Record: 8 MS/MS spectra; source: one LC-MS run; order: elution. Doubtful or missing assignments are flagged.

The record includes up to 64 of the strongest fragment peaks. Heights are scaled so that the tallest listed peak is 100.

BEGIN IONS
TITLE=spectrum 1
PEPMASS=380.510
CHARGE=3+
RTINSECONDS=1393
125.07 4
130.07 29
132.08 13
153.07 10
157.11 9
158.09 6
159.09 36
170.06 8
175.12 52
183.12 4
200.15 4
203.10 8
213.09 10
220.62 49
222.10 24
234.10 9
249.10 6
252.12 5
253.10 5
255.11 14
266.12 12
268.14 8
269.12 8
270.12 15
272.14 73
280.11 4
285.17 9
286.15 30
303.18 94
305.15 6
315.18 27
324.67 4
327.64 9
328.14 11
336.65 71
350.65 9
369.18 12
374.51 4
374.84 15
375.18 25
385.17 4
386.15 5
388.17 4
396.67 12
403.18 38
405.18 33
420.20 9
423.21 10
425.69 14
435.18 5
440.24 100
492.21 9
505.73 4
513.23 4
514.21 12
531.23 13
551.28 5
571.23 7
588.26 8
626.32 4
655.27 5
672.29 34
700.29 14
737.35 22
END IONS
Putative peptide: RET(ph)QELQR, low
Peak annotations:
- 175.12: y1
- 303.18: y2
- 492.21: y7(2+)
- 286.15: b2
- 157.11: y1-H2O
- 158.09: y1-NH3
- 285.17: y2-H2O
- 268.14: b2-H2O
- 269.12: b2-NH3
- 374.51: p-H2O(3+)
- 374.84: p-NH3(3+)

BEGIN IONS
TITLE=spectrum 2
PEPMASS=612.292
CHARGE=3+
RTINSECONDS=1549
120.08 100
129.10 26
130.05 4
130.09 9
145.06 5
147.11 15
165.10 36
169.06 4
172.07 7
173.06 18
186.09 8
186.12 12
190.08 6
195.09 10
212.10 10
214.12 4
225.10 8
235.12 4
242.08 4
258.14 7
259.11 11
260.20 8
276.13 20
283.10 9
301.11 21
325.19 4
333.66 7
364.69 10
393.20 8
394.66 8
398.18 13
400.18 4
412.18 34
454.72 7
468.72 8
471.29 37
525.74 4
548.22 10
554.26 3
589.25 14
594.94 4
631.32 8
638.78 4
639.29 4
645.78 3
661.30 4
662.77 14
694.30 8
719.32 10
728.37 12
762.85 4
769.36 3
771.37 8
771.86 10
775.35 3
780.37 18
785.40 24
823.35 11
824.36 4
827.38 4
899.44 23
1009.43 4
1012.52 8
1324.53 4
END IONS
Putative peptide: FQGHSHELNGPC(cam)PNLK, very high
Modified residues: carbamidomethylation on C12
Formula: C79H119N25O24S
Cleavages seen: 10 of 15
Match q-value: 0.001
Source protein: Beta-crystallin B2 (CRYBB2, P02522)
Residues: 27-42
Termini: one end was not made by the enzyme
Order not shown by the fragments: F1-Q2, G3-H6, P13-N14
Peak annotations:
- 147.11: y1
- 260.20: y2
- 471.29: y4
- 631.32: y5
- 728.37: y6
- 364.69: y6(2+)
- 785.40: y7
- 393.20: y7(2+)
- 899.44: y8
- 1012.52: y9
- 780.37: y14(2+)
- 276.13: b2
- 694.30: b6
- 823.35: b7
- 412.18: b7(2+)
- 468.72: b8(2+)
- 525.74: b9(2+)
- 554.26: b10(2+)
- 129.10: y1-H2O
- 130.09: y1-NH3
- 771.37: y14-H2O(2+)
- 771.86: y14-NH3(2+)
- 259.11: b2-NH3
- 172.07: int NG
- 186.09: int QG
- 195.09: int GH
- 212.10: int PN
- 225.10: int HS
- 325.19: int PNL
- 120.08: immonium F

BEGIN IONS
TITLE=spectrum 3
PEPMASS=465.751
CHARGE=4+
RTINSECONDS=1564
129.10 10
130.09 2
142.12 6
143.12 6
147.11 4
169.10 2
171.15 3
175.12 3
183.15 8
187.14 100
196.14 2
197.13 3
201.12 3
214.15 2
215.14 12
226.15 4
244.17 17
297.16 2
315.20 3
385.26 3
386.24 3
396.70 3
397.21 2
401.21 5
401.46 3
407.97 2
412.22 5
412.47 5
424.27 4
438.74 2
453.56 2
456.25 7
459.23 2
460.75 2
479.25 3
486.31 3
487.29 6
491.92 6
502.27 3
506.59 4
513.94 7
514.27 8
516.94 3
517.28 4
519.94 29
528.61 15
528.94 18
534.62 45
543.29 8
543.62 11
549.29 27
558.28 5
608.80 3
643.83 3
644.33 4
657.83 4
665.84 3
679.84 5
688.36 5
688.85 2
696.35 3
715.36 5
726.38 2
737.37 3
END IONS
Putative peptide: no confident match

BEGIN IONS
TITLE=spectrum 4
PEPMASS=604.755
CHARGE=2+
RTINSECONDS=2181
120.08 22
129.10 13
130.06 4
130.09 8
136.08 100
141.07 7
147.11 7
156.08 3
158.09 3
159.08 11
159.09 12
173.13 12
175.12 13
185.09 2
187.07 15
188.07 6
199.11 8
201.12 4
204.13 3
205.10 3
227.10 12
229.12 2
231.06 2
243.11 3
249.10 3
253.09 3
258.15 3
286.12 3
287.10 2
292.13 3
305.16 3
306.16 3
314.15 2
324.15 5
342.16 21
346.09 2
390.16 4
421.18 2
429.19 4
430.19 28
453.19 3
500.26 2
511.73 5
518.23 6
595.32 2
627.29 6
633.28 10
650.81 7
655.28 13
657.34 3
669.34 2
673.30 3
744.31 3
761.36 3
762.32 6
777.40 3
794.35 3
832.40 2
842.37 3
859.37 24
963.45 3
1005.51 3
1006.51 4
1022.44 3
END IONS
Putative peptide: GEYPEYQHW, very high
Modified residues: none
Formula: C57H69N13O17
Cleavages seen: 6 of 8
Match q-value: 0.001
Source protein: Gamma-crystallin S (CRYGS, P06504)
Residues: 65-73
Termini: one end was not made by the enzyme
Order not shown by the fragments: G1-E2, Y6-Q7
Peak annotations:
- 205.10: y1
- 342.16: y2
- 633.28: y4
- 762.32: y5
- 859.37: y6
- 430.19: y6(2+)
- 1022.44: y7
- 511.73: y7(2+)
- 187.07: b2
- 324.15: y2-H2O
- 453.19: y3-NH3
- 744.31: y5-H2O
- 421.18: y6-H2O(2+)
- 159.08: a2
- 199.11: int PE-CO
- 227.10: int PE
- 292.13: int YQ
- 390.16: int EYP
- 429.19: int YQH
- 518.23: int PEYQ
- 655.28: int PEYQH
- 136.08: immonium Y
- 159.09: immonium W

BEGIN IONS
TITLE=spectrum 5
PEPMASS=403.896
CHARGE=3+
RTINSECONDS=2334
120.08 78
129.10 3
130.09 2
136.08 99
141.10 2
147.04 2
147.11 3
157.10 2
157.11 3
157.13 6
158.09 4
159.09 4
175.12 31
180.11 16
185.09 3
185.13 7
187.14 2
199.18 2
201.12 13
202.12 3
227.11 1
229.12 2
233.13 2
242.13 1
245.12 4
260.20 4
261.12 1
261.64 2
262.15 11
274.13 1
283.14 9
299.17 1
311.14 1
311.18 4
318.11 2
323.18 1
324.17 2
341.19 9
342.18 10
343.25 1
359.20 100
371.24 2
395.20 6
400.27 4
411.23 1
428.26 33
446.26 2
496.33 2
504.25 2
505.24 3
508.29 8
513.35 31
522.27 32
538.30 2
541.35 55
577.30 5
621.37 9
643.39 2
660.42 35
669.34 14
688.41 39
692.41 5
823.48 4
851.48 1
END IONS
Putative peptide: RTLGLFYPSR, moderate
Peak annotations:
- 175.12: y1
- 262.15: y2
- 359.20: y3
- 180.11: y3(2+)
- 522.27: y4
- 261.64: y4(2+)
- 669.34: y5
- 371.24: b3
- 428.26: b4
- 541.35: b5
- 688.41: b6
- 851.48: b7
- 157.11: y1-H2O
- 158.09: y1-NH3
- 245.12: y2-NH3
- 341.19: y3-H2O
- 342.18: y3-NH3
- 504.25: y4-H2O
- 505.24: y4-NH3
- 411.23: b4-NH3
- 343.25: a3
- 400.27: a4
- 513.35: a5
- 660.42: a6
- 823.48: a7
- 157.10: int PS-CO
- 185.09: int PS
- 233.13: int YP-CO
- 261.12: int YP
- 283.14: int FY-CO
- 311.14: int FY
- 120.08: immonium F
- 136.08: immonium Y

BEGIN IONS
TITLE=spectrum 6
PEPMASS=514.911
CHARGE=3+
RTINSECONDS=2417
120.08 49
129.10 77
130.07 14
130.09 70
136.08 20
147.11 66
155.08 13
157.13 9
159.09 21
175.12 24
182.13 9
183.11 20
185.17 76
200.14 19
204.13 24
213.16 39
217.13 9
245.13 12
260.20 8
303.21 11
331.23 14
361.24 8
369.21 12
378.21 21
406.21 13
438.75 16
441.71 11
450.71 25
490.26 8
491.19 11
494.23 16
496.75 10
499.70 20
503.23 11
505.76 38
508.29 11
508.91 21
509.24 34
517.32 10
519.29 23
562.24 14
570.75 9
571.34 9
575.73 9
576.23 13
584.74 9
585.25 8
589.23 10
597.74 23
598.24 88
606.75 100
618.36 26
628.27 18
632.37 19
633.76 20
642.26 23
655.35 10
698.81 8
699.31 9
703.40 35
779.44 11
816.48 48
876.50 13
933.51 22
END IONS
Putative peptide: QVQTLTC(cam)EVDALK plus a calcium ion in place of two protons (+37.947 Da), site not determined, very low
Peak annotations:
- 147.11: y1
- 260.20: y2
- 331.23: y3
- 129.10: y1-H2O
- 130.09: y1-NH3
- 699.31: y12-NH3(2+)
- 200.14: a2
- 508.91: p-H2O(3+)
- 509.24: p-NH3(3+)

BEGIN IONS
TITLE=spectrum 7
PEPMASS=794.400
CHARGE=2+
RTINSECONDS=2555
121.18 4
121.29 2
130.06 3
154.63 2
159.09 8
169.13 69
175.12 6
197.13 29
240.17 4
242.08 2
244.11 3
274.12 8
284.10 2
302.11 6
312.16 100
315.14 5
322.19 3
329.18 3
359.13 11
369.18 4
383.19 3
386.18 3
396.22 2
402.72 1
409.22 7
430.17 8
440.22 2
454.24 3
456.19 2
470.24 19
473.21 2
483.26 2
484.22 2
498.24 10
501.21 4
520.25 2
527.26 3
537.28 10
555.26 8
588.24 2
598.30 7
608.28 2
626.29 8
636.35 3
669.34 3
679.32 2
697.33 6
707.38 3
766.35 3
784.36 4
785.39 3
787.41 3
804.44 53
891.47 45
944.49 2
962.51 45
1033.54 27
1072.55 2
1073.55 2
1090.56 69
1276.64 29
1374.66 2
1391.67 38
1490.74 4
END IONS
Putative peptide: PVDWGAASPAVQSFR, very high
Modified residues: none
Formula: C72H106N20O21
Cleavages seen: 14 of 14
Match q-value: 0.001
Source protein: Gamma-crystallin S (CRYGS, P06504)
Residues: 160-174
Order not shown by the fragments: none
Peak annotations:
- 175.12: y1
- 322.19: y2
- 409.22: y3
- 537.28: y4
- 636.35: y5
- 707.38: y6
- 804.44: y7
- 402.72: y7(2+)
- 891.47: y8
- 962.51: y9
- 1033.54: y10
- 1090.56: y11
- 1276.64: y12
- 1391.67: y13
- 1490.74: y14
- 197.13: b2
- 312.16: b3
- 498.24: b4
- 555.26: b5
- 626.29: b6
- 697.33: b7
- 784.36: b8
- 520.25: y4-NH3
- 787.41: y7-NH3
- 944.49: y9-H2O
- 1072.55: y11-H2O
- 1073.55: y11-NH3
- 1374.66: y13-NH3
- 608.28: b6-H2O
- 679.32: b7-H2O
- 766.35: b8-H2O
- 169.13: a2
- 470.24: a4
- 527.26: a5
- 598.30: a6
- 669.34: a7
- 244.11: int WG
- 274.12: int DW-CO
- 302.11: int DW
- 315.14: int WGA
- 359.13: int DWG
- 386.18: int WGAA
- 396.22: int PAVQ
- 430.17: int DWGA
- 483.26: int PAVQS
- 159.09: immonium W

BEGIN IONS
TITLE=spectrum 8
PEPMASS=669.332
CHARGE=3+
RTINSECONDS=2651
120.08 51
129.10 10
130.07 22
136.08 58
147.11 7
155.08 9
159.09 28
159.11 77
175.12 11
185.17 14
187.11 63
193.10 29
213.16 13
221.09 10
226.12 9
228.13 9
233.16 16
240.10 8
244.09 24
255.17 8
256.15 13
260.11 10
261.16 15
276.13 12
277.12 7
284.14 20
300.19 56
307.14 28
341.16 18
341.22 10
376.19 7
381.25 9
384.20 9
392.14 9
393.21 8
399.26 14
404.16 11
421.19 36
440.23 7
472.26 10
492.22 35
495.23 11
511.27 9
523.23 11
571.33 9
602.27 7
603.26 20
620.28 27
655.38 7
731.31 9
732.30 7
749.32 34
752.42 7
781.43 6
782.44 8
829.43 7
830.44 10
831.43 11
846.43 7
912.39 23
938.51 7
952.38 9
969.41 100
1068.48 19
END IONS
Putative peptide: SVLVQAGPWVGYEQANC(cam)K, very high
Modified residues: carbamidomethylation on C17
Formula: C89H136N24O27S
Cleavages seen: 13 of 17
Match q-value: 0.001
Source protein: Beta-crystallin B2 (CRYBB2, P02522)
Residues: 51-68
Termini: one end was not made by the enzyme
Order not shown by the fragments: S1-V2, Q5-G7, P8-W9
Peak annotations:
- 147.11: y1
- 307.14: y2
- 421.19: y3
- 492.22: y4
- 620.28: y5
- 749.32: y6
- 912.39: y7
- 969.41: y8
- 1068.48: y9
- 187.11: b2
- 300.19: b3
- 399.26: b4
- 655.38: b7
- 938.51: b9
- 129.10: y1-H2O
- 404.16: y3-NH3
- 603.26: y5-NH3
- 731.31: y6-H2O
- 732.30: y6-NH3
- 952.38: y8-NH3
- 381.25: b4-H2O
- 159.11: a2
- 155.08: int GP
- 185.17: int VL-CO
- 193.10: int GY-CO
- 213.16: int VL
- 221.09: int GY
- 226.12: int AGP
- 228.13: int VQ
- 256.15: int PW-CO
- 284.14: int PW
- 341.16: int GPW
- 341.22: int LVQ
- 440.23: int GPWV
- 136.08: immonium Y
- 159.09: immonium W

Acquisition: The sample analysed here came from Bos taurus. Laser capture microdissection of three cortical regions; soluble and insoluble fractions prepared; reduction, alkylation, Lys-C/trypsin digestion; LC-MS/MS on Q Exactive Plus. The sample: material: lens cortex (laser capture microdissected). Protease used: trypsin. Recorded with HCD fragmentation (instrument: Q Exactive Plus).